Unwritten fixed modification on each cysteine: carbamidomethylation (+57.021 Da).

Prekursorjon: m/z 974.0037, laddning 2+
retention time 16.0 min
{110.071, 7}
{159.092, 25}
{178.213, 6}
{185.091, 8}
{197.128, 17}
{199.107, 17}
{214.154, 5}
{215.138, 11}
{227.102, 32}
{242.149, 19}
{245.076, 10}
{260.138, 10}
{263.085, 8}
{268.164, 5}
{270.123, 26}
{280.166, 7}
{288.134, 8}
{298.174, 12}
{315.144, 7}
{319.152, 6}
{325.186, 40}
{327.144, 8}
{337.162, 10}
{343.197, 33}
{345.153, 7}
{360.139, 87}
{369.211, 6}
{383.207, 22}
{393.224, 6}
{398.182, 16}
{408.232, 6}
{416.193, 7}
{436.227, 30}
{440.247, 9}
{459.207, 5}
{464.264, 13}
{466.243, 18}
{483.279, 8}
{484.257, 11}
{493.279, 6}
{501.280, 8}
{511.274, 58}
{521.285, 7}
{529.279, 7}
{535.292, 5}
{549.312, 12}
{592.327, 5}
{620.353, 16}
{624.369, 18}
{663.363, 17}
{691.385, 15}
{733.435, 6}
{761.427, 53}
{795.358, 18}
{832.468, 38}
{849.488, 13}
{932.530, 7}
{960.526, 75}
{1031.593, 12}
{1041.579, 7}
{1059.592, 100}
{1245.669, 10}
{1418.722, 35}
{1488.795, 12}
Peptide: GALTWPSLAAAIHAQVPED (probable)
Modifications: none
Chemical formula: C88H135N23O27
Mass error: +1.6 ppm
Matched intensity: 36%
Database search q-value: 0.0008
Neutral mass: 1945.993 Da
Order not shown by the fragments: G1-L3, P6-I12, H13-Q15, E18-D19
Fragment matches:
y2: 263.085
y3: 360.139
y4: 459.207
y7: 795.358
y14: 1418.722
b3: 242.149
b4: 343.197
b5: 529.279
b15: 1488.795
y2-H2O: 245.076
b4-H2O: 325.186
a3: 214.154
a5: 501.280
PSL-H2O internal: 280.166
PSL internal: 298.174
HAQ internal: 337.162
PSLA internal: 369.211
AAIH internal: 393.224
HAQV internal: 436.227
PSLAA internal: 440.247
WPSL internal: 484.257
immonium H: 110.071
immonium W: 159.092

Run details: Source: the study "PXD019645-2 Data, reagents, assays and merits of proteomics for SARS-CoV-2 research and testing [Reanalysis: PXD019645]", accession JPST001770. Proteins were digested with trypsin. Run on Orbitrap Fusion Lumos.